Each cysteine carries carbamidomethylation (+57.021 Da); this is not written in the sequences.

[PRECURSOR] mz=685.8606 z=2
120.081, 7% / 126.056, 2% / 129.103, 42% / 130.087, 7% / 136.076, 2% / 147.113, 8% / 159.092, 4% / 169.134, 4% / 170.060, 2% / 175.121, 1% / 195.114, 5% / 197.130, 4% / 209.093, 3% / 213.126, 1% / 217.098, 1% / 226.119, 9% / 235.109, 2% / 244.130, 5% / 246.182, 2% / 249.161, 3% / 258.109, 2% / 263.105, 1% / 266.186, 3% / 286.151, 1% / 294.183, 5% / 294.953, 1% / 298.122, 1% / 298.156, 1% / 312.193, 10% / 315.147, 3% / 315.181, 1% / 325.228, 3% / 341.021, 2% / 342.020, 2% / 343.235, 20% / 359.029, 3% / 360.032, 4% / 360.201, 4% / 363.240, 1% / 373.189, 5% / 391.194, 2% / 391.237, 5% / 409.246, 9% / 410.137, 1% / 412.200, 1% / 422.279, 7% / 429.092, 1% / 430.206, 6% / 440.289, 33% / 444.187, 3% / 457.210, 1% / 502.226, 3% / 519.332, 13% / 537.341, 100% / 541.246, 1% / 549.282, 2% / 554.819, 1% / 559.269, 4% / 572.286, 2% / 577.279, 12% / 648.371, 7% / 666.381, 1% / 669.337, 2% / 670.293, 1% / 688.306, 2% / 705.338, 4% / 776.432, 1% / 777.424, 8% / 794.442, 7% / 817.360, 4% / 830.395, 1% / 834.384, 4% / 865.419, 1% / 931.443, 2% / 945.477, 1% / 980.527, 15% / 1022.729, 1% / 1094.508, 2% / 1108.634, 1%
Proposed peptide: FDKWQEPPPVK
Match probability: 99%
Other candidates: none
Modifications: none
Monoisotopic mass: 1369.7030 Da
Backbone bonds with an ion: 9 of 10
Protein: U4/U6 small nuclear ribonucleoprotein Prp31 (PRPF31, Q8WWY3)
Residues: 328-338
Observed mass: 1369.707 Da
Residues the ladder does not order: F1-D2
Fragment assignments: 537.34 y(5); 129.10 y(1)-H2O; 440.29 y(4); 343.24 y(3); 980.53 y(8); 577.28 b(4); 777.42 y(7)-NH3; 147.11 y(1); 130.09 y(1)-NH3; 120.08 imm F; 422.28 y(4)-H2O; 648.37 y(6)-H2O; 794.44 y(7); 373.19 b(3)-H2O; 195.11 int(PP); 391.24 int(PPPV); 294.18 int(PPV); 244.13 int(DK); 834.38 b(6); 169.13 int(PV-CO); 197.13 int(PV); 559.27 b(4)-H2O; 159.09 imm W; 817.36 b(6)-NH3; 705.34 b(5); 315.15 int(WQ); 325.23 y(3)-H2O; 444.19 int(WQE); 688.31 b(5)-NH3; 246.18 y(2); 258.11 int(QE); 391.19 b(3); 549.28 a(4); 235.11 a(2); 931.44 b(7); 572.29 int(KWQE); 554.82 y(9)²⁺; 666.38 y(6); 776.43 y(7)-H2O; 541.25 int(WQEP); 263.11 b(2); 457.21 b(7)-H2O²⁺; 1108.63 y(9); 315.18 int(KW)

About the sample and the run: The biological source of the sample is Homo sapiens. Peptides were produced with trypsin as the protease. Fragmentation by HCD.